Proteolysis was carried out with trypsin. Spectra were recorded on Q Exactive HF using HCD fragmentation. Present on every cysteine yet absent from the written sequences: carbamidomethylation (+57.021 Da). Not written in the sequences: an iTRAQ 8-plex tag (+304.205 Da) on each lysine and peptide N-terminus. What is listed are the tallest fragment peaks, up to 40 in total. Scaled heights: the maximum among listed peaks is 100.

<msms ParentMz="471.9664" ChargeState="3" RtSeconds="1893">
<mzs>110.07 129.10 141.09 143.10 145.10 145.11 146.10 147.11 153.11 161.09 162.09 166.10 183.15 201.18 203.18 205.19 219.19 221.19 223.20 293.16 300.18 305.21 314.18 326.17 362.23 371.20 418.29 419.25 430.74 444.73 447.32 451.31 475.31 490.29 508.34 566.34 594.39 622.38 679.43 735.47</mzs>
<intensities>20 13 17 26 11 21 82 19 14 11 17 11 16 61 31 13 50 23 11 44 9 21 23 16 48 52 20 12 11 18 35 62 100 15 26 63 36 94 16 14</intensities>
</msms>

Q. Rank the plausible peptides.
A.
- GLFIIDK - 0.99

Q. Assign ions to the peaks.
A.
y1	451.31
y2	566.34
y3	679.43
b1	362.23
b2	475.31
b3	622.38
b4	735.47
a2	447.32
a3	594.39
whole tag	305.21

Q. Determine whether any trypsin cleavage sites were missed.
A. None were missed.

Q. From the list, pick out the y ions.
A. y1, y2 and y3.